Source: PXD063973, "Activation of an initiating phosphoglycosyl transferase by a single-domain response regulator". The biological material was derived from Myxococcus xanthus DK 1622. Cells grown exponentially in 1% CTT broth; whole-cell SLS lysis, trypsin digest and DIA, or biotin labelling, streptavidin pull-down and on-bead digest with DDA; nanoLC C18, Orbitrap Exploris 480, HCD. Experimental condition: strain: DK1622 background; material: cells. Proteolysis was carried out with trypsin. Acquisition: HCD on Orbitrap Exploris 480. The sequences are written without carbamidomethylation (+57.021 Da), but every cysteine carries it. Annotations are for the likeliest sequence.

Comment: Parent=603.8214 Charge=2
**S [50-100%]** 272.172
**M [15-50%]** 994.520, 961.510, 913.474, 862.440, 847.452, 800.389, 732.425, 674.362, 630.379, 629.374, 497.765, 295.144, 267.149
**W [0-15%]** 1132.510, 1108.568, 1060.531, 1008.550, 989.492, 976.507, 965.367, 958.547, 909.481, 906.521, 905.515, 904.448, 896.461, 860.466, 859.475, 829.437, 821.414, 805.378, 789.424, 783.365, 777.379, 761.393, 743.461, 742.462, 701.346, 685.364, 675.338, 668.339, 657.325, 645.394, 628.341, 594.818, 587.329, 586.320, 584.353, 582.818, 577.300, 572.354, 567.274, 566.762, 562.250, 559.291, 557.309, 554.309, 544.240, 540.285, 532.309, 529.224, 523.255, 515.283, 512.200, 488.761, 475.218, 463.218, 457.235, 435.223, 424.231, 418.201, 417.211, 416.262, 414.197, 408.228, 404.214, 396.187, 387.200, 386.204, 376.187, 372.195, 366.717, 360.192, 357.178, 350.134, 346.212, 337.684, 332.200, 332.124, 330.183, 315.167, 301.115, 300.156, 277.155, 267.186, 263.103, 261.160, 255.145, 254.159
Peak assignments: 404.21 y4 | 532.31 y5 +K | 645.39 y6 +I | 732.43 y7 +S | 366.72 y7^2+ | 847.45 y8 +D | 424.23 y8^2+ | 994.52 y9 +F | 497.77 y9^2+ | 554.31 y10^2+ +I | 360.19 b3 +(ac)-GIF | 475.22 b4 +D | 562.25 b5 +S | 675.34 b6 +I | 989.49 b9 +KGE | 1060.53 b10 +A | 386.20 y4-H2O | 515.28 y5-NH3 | 829.44 y8-H2O | 976.51 y9-H2O | 488.76 y9-H2O^2+ | 544.24 b5-H2O | 657.33 b6-H2O | 332.20 a3 | 594.82 precursor-H2O^2+ | 315.17 KGE internal | 332.12 FDS-H2O internal | 350.13 FDS internal | 376.19 IFD internal | 463.22 IFDS internal
Peptide candidates:
1) (ac)-GIFDSIKGEAK (confidence 99%)
PTMs: acetylation on the N-terminus
Elemental formula: C54H87N13O18
Calculated mass: 1205.6292 Da
Precursor mass error: -0.8 ppm
Share of listed intensity explained: 32%
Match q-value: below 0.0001
Taxon: Myxococcus xanthus
Measured neutral mass: 1205.628 Da